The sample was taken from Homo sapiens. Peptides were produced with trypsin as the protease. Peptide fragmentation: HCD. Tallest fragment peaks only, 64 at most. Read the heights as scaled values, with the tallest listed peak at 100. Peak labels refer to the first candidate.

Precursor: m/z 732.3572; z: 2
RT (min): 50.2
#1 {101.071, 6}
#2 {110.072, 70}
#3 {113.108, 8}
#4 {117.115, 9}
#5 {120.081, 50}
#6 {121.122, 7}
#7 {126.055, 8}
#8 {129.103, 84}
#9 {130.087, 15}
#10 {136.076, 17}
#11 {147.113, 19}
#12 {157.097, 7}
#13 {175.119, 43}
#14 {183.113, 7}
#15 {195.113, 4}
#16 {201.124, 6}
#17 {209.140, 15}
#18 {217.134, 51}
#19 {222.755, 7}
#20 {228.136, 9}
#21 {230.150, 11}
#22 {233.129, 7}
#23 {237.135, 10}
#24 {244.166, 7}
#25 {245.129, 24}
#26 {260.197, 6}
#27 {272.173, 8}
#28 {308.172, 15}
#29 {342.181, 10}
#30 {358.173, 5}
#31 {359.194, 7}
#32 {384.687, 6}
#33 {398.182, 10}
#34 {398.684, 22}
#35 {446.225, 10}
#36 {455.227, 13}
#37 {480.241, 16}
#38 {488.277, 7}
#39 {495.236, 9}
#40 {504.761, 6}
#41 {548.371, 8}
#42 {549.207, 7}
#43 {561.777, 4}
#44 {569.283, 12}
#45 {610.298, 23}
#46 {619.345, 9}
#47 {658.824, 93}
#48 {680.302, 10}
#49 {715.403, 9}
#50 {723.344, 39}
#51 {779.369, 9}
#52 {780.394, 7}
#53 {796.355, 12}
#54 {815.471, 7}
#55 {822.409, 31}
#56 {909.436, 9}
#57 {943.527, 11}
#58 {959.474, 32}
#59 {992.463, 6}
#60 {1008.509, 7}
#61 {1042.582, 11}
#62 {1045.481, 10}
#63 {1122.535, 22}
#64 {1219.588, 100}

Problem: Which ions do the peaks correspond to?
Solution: 175.119 y1 +R; 723.344 y6; 822.409 y7 +V; 959.474 y8 +H; 480.241 y8++; 1122.535 y9 +Y; 561.777 y9++; 1219.588 y10 +P; 610.298 y10++; 658.824 y11++ +P; 245.129 b2 +FP; 342.181 b3 +P; 909.436 b8-NH3; 217.134 a2; 129.103 VG-CO internal; 157.097 VG internal; 195.113 PP internal; 209.140 HV-CO internal; 237.135 HV internal; 398.182 PYH internal; 495.236 PPYH internal; 101.071 immonium Q; 110.072 immonium H; 120.081 immonium F; 136.076 immonium Y

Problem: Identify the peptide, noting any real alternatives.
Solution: FPPYHVGQTFDR (99%)